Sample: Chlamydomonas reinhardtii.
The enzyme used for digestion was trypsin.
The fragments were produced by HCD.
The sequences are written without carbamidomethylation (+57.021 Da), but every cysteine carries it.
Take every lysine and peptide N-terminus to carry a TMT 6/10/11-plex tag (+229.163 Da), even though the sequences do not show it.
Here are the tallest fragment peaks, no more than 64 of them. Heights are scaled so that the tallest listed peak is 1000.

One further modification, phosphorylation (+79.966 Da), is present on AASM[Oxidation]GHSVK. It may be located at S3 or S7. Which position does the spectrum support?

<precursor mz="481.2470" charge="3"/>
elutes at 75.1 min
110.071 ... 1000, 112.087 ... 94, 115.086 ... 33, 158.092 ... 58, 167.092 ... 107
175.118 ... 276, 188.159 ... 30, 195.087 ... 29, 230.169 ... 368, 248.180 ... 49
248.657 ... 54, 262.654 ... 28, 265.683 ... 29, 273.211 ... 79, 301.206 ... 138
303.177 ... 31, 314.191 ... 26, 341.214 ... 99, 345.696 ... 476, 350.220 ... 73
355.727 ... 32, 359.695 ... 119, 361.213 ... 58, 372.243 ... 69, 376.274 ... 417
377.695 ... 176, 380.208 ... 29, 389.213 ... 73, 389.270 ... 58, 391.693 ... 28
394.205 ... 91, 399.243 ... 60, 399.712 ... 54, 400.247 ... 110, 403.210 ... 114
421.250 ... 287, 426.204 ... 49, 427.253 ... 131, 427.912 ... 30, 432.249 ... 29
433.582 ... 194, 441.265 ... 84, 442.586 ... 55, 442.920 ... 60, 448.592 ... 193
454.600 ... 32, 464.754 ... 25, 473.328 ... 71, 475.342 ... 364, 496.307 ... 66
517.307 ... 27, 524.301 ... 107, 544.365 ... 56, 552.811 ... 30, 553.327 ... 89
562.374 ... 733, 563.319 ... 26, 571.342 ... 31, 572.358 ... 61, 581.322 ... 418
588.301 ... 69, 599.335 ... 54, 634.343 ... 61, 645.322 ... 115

The answer is S3, corresponding to AAS[Phospho]M[Oxidation]GHSVK. The assignment to S3 agrees with y4(2+) at 350.220 and y3 at 562.374, while the assignment to S7 does not.

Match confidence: 0.99
Peaks accounted for: 110.07 [immonium H] | 167.09 [internal GH-CO] | 195.09 [internal GH] | 230.17 [tag ion] | 273.21 [a1] | 301.21 [b1] | 341.21 [y4-H2O(2+)] | 350.22 [y4(2+)] | 372.24 [b2] | 376.27 [y1] | 391.69 [b6-H3PO4(2+)] | 441.27 [b3-H3PO4] | 475.34 [y2] | 544.37 [y3-H2O] | 562.37 [y3] | 588.30 [b4-H3PO4] | 645.32 [b5-H3PO4]